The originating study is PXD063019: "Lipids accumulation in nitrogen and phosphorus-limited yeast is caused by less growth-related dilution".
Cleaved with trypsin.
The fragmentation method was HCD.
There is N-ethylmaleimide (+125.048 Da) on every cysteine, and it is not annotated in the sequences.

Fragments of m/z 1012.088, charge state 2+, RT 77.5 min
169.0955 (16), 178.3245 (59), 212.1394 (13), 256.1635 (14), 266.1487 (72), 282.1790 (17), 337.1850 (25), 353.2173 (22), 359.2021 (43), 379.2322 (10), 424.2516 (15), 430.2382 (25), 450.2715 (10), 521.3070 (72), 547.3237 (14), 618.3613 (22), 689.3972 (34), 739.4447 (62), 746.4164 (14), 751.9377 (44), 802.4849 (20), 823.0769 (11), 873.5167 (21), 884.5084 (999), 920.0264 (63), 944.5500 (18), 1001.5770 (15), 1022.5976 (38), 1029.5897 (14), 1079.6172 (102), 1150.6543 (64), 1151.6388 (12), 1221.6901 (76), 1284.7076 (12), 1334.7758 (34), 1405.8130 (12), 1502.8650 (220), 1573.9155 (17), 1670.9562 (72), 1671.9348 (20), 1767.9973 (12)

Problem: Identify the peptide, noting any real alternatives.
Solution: LAAPPAPALAAGPSVPVLAPSR
Posterior probability: 99%

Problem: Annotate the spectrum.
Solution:
y19²⁺	884.5084
y16	1502.8650
y11	1079.6172
y13	1221.6901
int(APP)	266.1487
y18	1670.9562
b6	521.3070
y12	1150.6543
y20²⁺	920.0264
y7	739.4447
y16²⁺	751.9377
y3	359.2021
y10	1022.5976
y14	1334.7758
b8	689.3972
int(AAPP)	337.1850
y4	430.2382
b4	353.2173
b7	618.3613
b10	873.5167
b9	802.4849
b11	944.5500
int(PAL)	282.1790
y17	1573.9155
int(AP)	169.0955
b12	1001.5770
int(PALAA)	424.2516
int(PPAPAL)	547.3237
b3	256.1635
y19	1767.9973
y15	1405.8130
b5	450.2715

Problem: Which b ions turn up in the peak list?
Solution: b3, b4, b5, b6, b7, b8, b9, b10, b11 and b12.

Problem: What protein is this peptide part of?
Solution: BZIP domain-containing protein (FGENESH: predicted gene_5.307, A0A0K3CI61, Rhodotorula toruloides), residues 5 to 26.